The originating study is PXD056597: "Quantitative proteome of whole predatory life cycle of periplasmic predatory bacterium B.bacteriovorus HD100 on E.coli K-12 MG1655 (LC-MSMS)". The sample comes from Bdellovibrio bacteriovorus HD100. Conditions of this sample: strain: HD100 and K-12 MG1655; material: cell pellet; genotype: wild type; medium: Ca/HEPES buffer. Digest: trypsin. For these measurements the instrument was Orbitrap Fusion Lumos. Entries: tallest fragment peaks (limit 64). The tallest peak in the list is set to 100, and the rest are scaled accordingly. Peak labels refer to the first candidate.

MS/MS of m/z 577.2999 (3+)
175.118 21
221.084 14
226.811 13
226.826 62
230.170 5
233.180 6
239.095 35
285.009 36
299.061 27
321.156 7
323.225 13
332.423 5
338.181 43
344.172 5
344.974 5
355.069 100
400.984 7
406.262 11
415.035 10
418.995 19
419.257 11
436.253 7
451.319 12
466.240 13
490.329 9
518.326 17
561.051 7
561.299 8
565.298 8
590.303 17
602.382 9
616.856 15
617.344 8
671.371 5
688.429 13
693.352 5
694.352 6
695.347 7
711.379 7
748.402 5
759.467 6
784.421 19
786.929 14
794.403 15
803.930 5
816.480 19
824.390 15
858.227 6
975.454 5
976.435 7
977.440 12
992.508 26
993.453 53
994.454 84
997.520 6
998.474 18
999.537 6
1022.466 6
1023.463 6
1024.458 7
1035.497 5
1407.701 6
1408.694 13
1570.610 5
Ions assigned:
175.12 y1 +R
466.24 y3 +YQ
695.35 y5 +TQ
824.39 y6 +E
419.26 b2 +[TMTpro]-GG
518.33 b3 +V
688.43 b5 +LG
759.47 b6 +A
1024.46 y8-H2O
490.33 a3
Leading candidate: [TMTpro]-GGVLGAM[Oxidation]ETQYQR (prob. 90%)
Modified residues: a TMTpro tag on the N-terminus and oxidation on M7; Precursor mass error: -0.6 ppm; Intensity explained: 12%; Protein match: Fused isobutyryl-CoA mutase (icmF, Q6MLZ8); Taxon: Bdellovibrio bacteriovorus; Order not shown by the fragments: G1-G2, L4-G5, T9-Q10, Y11-Q12